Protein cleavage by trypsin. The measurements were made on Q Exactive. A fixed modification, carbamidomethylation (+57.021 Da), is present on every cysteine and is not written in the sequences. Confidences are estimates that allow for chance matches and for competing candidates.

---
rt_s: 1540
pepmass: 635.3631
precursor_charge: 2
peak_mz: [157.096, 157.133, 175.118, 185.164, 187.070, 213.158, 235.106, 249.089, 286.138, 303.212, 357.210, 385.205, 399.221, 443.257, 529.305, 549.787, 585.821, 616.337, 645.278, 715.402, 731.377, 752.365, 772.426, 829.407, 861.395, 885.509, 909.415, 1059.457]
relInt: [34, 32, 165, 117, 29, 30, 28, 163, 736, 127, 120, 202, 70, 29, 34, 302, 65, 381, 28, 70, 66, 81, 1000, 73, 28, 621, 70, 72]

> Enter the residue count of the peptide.
Its length is 12 residues.

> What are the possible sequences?
VGEVLGVSPEKR
Match confidence: very strong

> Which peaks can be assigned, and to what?
y7 at 772.43, b3 at 286.14, y8 at 885.51, y5 at 616.34, b4 at 385.21, y1 at 175.12, y2 at 303.21, a4 at 357.21, int VL-28 at 185.16, int GEVL at 399.22, y6 at 715.40, y11^2 at 585.82, y4 at 529.31, b2 at 157.10, int VL at 213.16, int GE at 187.07, y8^2 at 443.26

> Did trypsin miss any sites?
1 found, after K11.